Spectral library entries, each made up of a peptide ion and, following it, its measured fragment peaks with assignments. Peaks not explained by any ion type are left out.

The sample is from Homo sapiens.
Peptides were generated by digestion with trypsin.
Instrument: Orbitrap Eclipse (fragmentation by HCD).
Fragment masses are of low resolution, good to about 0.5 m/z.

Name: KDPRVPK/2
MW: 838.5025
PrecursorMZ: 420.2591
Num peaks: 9
72.13 72 immonium V
129.10 80 y(1)-H2O
147.10 46 y(1)
216.09 54 a(2)
226.16 54 b(2)-H2O or y(2)-H2O
244.15 98 y(2) or b(2)
482.30 32 y(4)-NH3
499.41 63 y(4)
596.42 100 y(5)
Posterior probability: 0.95